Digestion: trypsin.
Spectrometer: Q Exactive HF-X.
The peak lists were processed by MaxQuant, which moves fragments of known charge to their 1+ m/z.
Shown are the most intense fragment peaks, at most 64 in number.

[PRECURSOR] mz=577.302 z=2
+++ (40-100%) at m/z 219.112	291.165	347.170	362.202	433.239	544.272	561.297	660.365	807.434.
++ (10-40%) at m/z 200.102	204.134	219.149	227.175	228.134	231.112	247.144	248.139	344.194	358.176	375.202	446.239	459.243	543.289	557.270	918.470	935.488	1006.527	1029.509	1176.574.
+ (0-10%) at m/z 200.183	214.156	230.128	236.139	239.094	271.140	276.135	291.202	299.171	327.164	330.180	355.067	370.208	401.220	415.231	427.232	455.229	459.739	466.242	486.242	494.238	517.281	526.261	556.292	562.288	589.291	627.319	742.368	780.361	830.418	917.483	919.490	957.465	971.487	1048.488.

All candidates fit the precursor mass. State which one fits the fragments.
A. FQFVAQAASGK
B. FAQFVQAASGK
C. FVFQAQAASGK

Option B. How many b and y ions does each candidate match? 7 for A, 12 for B and 7 for C.

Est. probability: 0.99
Assignments: y8 at 807.434 | y7 at 660.365 | y3 at 291.165 | y5 at 433.239 | b2 at 219.112 | b3 at 347.170 | y4 at 362.202 | y6-NH3 at 544.272 | y6 at 561.297 | y2 at 204.134 | int. AQ at 200.102 | y9-H2O²⁺ at 459.243 | y9 at 935.488 | y9-NH3 at 918.470 | int. QFV at 375.202 | y6-H2O at 543.289 | int. VQ at 228.134 | y4-H2O at 344.194 | int. FV at 247.144 | y10 at 1006.527 | int. QF-CO at 248.139 | int. AQFV at 446.239 | int. FV-CO at 219.149 | int. QAA at 271.140 | b4 at 494.238 | int. VQA at 299.171 | int. QF at 276.135 | y9-H2O at 917.483 | y9-NH3²⁺ at 459.739 | int. VQAA at 370.208 | y5-H2O at 415.231 | a4 at 466.242